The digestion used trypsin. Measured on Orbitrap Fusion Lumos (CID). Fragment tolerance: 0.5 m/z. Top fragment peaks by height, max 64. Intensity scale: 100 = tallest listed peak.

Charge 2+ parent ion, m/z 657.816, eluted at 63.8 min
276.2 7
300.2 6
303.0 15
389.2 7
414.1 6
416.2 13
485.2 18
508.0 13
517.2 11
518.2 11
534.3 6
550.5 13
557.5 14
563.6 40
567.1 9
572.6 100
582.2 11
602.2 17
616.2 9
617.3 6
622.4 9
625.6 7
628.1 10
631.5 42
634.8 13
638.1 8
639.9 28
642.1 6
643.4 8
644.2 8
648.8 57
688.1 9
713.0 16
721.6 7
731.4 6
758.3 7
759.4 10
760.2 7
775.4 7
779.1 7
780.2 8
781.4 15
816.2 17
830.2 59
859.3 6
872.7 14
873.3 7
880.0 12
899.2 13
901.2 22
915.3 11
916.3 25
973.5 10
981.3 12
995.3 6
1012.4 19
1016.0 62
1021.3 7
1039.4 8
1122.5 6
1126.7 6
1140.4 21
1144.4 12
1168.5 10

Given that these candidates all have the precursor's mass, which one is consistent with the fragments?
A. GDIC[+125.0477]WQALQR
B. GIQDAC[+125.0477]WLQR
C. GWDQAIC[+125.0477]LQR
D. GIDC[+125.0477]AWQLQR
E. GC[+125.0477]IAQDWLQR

GIQDAC[+125.0477]WLQR (B). Matched b and y ions: 5 for A, 14 for B, 6 for C, 7 for D and 8 for E.

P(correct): 0.99
Fragment assignments:
y2: 303.0
b4: 414.1
y3: 416.2
b5: 485.2
y8-H2O^2: 563.6
y8^2: 572.6
y4: 602.2
prec-H2O^2: 648.8
y5: 830.2
b7: 899.2
y6: 901.2
b8-NH3: 995.3
b8: 1012.4
y7: 1016.0
b9-H2O: 1122.5
b9: 1140.4
y8: 1144.4